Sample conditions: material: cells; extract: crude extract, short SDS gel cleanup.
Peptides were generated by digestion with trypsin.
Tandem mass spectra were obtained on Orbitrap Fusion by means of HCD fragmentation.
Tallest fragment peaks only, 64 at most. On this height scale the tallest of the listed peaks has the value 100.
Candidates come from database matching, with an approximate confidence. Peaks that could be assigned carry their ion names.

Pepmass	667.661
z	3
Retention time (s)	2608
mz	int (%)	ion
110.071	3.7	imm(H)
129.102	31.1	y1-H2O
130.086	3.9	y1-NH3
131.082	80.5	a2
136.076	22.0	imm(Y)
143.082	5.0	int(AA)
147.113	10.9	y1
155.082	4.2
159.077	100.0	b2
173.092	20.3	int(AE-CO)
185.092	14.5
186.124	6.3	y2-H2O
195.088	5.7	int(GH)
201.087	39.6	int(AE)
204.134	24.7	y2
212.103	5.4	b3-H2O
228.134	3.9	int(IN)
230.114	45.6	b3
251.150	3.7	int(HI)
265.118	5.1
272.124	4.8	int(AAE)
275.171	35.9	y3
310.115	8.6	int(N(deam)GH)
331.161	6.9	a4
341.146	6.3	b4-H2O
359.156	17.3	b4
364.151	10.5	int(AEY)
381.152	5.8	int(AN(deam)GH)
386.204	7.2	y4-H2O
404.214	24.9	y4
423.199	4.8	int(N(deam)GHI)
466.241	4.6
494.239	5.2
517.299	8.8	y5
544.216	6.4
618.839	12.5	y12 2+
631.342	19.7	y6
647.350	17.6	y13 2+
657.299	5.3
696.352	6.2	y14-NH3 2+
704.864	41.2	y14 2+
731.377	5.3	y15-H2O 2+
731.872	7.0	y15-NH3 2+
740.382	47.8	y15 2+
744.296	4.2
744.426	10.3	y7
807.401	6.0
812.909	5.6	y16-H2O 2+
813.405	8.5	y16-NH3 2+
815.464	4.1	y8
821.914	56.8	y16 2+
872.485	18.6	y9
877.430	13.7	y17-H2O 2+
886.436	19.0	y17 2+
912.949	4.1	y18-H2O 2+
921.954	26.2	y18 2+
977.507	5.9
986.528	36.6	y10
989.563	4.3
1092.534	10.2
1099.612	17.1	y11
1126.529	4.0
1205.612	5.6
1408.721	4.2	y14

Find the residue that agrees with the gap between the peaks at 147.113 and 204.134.
With a residue mass of 57.021, glycine (G) matches the gap of 57.021.

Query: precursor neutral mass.
It is 1999.961 Da, since (m/z − 1.00728) × 3 gives that value.

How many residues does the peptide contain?
20 amino acid residues.

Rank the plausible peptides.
{"SAAEYAN(deam)GHINGAINIEAGK": "99%"}

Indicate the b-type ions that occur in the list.
b2, b3 and b4.